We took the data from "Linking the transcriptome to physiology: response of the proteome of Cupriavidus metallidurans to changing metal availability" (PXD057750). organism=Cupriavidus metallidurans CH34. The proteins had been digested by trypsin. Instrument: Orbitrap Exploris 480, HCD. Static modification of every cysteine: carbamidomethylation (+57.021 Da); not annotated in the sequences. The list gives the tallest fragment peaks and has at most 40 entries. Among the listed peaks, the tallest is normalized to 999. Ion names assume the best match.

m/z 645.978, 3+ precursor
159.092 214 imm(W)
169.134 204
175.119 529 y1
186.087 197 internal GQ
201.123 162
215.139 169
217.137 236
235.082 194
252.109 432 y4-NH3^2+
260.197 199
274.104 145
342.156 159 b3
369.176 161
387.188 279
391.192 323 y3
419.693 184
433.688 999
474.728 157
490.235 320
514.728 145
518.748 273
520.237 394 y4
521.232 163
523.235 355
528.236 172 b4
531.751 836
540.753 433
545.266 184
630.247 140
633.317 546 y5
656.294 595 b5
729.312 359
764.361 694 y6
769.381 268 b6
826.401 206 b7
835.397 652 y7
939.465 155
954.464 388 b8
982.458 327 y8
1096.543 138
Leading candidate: HGFWQLGQFAMIESER, firm, 99%
Explained intensity: 48%; Bond coverage: 12 of 15; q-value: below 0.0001; Protein's organism: Cupriavidus metallidurans; Order not shown by the fragments: H1-F3, S14-E15